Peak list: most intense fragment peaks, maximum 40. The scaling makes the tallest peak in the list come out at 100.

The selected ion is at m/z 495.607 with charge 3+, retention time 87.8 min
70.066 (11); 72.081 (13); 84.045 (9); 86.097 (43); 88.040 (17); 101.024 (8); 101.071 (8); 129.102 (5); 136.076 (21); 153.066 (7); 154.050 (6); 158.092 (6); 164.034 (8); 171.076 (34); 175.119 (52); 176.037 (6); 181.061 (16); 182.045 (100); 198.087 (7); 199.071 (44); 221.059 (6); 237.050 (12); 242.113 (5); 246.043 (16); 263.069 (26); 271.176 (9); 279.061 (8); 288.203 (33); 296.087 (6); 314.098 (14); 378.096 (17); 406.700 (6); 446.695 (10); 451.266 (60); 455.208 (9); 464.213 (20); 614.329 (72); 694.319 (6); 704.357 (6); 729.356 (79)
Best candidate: VAQALGQIGGESVQK (60%)
Annotated peaks:
704.357	y7
129.102	y1-H2O
271.176	a3
72.081	imm V
84.045	imm E-H2O
86.097	imm L/I
101.071	imm Q
Probable co-eluting peptide: DM(+15.99)DYYLR (2+, m/z 496.21): y1 175.119, b2 263.069, y2 288.203, b3 378.096, y3 451.266, y4 614.329, y5 729.356

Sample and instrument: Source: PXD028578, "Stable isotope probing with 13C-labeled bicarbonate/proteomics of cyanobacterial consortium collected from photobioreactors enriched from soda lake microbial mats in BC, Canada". Experimental condition: organism: cyanobacterial consortium (Candidatus Phormidium alkaliphilum with heterotrophic bacteria); material: cell pellet; treatment: 13C-bicarbonate (2% 13C); setting: stirred photobioreactor, 16:8 h light:dark. Protease for the digest: trypsin. Fragmentation was carried out by HCD, with Q Exactive as the instrument.